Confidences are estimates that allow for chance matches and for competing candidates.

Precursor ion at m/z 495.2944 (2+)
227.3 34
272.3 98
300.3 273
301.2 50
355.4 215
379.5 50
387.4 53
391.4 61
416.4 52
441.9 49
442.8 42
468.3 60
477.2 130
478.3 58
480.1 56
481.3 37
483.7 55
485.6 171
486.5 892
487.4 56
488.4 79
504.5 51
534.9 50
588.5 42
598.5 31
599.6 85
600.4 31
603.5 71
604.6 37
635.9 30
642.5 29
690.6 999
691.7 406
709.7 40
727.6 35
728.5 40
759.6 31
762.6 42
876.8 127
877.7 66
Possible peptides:
1) IWSVLFPK 99%
Elemental formula: C51H76N10O10
Monoisotopic mass: 988.5746 Da
Mass error: -0.3 ppm
Bonds covered: 5 of 7
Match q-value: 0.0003
Precursor neutral mass: 988.574 Da
Order taken from the database: F6-K8
Fragment assignments: 690.6 -> y6; 486.5 -> precursor-H2O++; 691.7 -> y6 13C; 300.3 -> b2; 876.8 -> y7; 272.3 -> a2; 599.6 -> b5; 603.5 -> y5; 877.7 -> y7 13C; 391.4 -> y3; 468.3 -> b4-H2O; 387.4 -> b3; 504.5 -> y4; 728.5 -> b6-H2O; 604.6 -> y5 13C; 227.3 -> y2-NH3; 600.4 -> b5 13C

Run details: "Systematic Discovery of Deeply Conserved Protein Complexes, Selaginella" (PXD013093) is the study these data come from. Organism(s): Selaginella moellendorffii. Recorded for this sample: run type: fraction series; material: green tissue; extract: native protein extract, size exclusion chromatography; fraction: SEC fraction 06. The peptides come from proteins digested with trypsin. Instrument | Orbitrap Fusion Lumos. Fragment tolerance: 0.5 m/z.